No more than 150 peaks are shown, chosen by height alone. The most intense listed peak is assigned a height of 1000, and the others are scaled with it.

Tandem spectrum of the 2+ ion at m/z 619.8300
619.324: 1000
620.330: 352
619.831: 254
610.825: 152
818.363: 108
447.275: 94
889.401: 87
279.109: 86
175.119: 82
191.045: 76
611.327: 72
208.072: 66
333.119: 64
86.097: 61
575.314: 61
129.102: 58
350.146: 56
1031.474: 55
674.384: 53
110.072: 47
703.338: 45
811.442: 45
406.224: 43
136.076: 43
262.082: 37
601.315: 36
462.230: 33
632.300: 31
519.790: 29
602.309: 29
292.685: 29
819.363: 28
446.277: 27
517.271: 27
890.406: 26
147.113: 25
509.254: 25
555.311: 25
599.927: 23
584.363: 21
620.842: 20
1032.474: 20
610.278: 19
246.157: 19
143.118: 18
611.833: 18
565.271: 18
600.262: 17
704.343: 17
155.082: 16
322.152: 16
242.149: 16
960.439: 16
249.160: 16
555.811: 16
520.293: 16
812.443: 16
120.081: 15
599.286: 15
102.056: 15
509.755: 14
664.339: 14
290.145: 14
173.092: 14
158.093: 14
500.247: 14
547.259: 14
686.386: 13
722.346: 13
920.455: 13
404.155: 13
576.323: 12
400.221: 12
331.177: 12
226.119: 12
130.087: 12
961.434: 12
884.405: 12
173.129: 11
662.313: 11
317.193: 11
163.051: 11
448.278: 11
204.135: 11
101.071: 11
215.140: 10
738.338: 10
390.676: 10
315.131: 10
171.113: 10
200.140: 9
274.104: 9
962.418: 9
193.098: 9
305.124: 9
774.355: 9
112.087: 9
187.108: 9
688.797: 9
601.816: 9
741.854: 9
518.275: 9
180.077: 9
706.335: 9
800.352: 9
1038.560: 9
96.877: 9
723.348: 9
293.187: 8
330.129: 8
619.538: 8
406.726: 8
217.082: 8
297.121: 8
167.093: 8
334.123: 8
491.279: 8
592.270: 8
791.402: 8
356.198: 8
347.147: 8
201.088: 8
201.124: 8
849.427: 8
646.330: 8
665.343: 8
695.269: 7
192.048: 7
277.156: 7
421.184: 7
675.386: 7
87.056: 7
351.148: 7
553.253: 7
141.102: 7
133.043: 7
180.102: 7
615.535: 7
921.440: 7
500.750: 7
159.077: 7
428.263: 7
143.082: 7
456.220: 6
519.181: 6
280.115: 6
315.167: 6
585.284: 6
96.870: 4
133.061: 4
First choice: EAGGLHVIGTER
Confidence: very strong
Other possibilities: n/a
Modifications: none; Precursor mass error: +3.2 ppm; Backbone bonds with an ion: 9 of 11; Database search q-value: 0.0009; Neutral mass: 1237.645 Da
Peak assignments: 86.10: L/I immonium, 102.06: a1, 110.07: H immonium, 112.09: R-NH3 immonium, 158.09: y1-NH3, 173.09: a2, 175.12: y1, 201.09: b2, 297.12: b4-H2O, 315.13: b4, 406.22: y7++, 406.73: y7++ 13C, 462.23: y4, 491.28: y9++, 519.79: y10++, 520.29: y10++ 13C, 547.26: b6-H2O, 555.31: y11++, 555.81: y11++ 13C, 565.27: b6, 575.31: y5, 576.32: y5 13C, 610.83: precursor-H2O++, 611.33: precursor-H2O++ 13C, 611.83: precursor-H2O++ 13C2, 619.83: precursor++, 620.33: precursor++ 13C, 646.33: b7-H2O, 664.34: b7, 665.34: b7 13C, 674.38: y6, 675.39: y6 13C, 811.44: y7, 812.44: y7 13C, 1038.56: y10

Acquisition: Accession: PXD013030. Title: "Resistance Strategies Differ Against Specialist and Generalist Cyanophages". Recorded for this sample: organism: Synechococcus; treatment: cyanophage infection. Proteolysis was carried out with trypsin. The mass spectrometer used was Q Exactive, with HCD as the fragmentation method.